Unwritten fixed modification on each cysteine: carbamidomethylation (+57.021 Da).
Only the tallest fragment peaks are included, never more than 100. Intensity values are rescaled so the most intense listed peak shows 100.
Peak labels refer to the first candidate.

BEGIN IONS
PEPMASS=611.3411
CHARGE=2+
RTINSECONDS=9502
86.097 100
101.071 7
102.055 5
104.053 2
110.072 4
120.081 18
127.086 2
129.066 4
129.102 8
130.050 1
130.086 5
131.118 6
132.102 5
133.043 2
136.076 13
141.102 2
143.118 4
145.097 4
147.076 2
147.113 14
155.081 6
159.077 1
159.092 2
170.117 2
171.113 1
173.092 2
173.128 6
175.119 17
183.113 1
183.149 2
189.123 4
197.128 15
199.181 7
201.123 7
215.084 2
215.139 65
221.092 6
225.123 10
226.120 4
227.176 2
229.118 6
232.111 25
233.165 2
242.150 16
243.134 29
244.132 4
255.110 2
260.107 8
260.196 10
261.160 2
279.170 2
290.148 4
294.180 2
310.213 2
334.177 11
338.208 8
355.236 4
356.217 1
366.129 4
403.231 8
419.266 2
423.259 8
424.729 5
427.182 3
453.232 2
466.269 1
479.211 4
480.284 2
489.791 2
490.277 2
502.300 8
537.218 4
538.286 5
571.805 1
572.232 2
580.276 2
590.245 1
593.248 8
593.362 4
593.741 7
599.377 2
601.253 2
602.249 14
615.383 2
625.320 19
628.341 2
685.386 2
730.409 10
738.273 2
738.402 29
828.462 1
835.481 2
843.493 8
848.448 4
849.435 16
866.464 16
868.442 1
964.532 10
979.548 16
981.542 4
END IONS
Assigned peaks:
mz,ion
86.10,Imm-L/I
101.07,Imm-Q
102.06,a1
129.10,y1-H2O
130.09,y1-NH3
136.08,Imm-Y
147.11,y1
173.13,internal LS-CO
183.11,internal LS-H2O
199.18,internal II-CO
201.12,internal LS
215.14,a2
225.12,b2-H2O
227.18,internal II
242.15,internal IQ
243.13,b2
260.20,y2
338.21,b3-H2O
355.24,internal IIQ
356.22,b3
366.13,internal SDY
423.26,y3
424.73,y7-H2O^2
466.27,b4-H2O
479.21,internal LSDY
490.28,y8^2
538.29,y4
625.32,y5
738.40,y6
848.45,y7-H2O
849.44,y7-NH3
866.46,y7
979.55,y8
First choice: EIIQLSDYLK [99%]
Modifications: none
Chemical formula: C56H92N12O18
Calculated monoisotopic mass: 1220.6653 Da
Precursor mass error: +2.0 ppm
Intensity explained: 59%
Bonds covered: 8 of 9
Protein: TRAF3-interacting JNK-activating modulator (TRAF3IP3, Q9Y228)
Protein's organism: Homo sapiens

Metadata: The sample comes from Homo sapiens. The sample: material: peripheral blood mononuclear cell nuclear extract; treatment: none (nuclear proteome); extract: nuclear extract, FASP digest; method: label-free, SAX fractionation; fraction: SAX pH 4. The peptides come from proteins digested with trypsin. The fragments were produced by HCD.